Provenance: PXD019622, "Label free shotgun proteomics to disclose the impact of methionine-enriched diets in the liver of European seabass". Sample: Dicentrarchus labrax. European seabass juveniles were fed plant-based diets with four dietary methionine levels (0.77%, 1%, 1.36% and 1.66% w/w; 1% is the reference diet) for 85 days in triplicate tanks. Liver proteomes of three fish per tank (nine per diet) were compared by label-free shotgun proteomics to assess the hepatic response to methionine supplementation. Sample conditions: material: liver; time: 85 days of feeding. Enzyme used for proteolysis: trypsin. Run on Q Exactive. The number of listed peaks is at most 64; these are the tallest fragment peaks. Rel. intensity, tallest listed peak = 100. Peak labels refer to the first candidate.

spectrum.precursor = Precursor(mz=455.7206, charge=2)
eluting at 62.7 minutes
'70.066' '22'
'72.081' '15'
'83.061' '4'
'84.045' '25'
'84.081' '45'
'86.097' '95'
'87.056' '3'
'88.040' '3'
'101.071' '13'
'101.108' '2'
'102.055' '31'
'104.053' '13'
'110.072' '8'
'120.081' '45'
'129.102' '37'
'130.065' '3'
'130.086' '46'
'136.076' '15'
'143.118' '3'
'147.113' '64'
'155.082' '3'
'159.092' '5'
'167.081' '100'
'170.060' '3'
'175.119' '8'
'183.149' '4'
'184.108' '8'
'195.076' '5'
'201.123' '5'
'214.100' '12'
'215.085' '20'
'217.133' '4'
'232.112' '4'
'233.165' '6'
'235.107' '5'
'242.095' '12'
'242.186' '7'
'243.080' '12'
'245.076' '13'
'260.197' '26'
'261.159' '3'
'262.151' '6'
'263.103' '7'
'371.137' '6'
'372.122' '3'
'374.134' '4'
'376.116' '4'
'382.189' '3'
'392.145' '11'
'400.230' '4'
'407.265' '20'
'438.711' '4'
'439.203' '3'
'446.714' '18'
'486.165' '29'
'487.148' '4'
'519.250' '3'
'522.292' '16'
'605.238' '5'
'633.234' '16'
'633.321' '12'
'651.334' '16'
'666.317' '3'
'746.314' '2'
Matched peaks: 86.097 is immonium L/I | 147.113 is y1 | 130.086 is y1-NH3 | 84.081 is immonium K-NH3 | 120.081 is immonium F | 129.102 is y1-H2O | 102.055 is immonium E | 486.165 is b4-H2O | 260.197 is y2 | 84.045 is immonium E-H2O | 407.265 is y3 | 446.714 is prec-H2O²⁺ | 651.334 is y5 | 522.292 is y4 | 633.234 is b5-H2O | 101.071 is a1 | 245.076 is int ED | 104.053 is immonium M | 633.321 is y5-H2O | 243.080 is b2-NH3 | 242.095 is b2-H2O | 392.145 is int EDF | 263.103 is int DF | 242.186 is y2-H2O | 233.165 is int FL-CO | 371.137 is b3-H2O | 235.107 is int DF-CO | 487.148 is b4-NH3 | 232.112 is a2 | 374.134 is int EDF-H2O | 376.116 is int MED | 372.122 is b3-NH3 | 88.040 is immonium D | 261.159 is int FL | 101.108 is immonium K | 746.314 is b6-H2O
Likeliest peptide: QMEDFLK 0.99
Theoretical neutral mass: 909.4266 Da
Share of listed intensity explained: 71%
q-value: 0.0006
Precursor neutral mass: 909.427 Da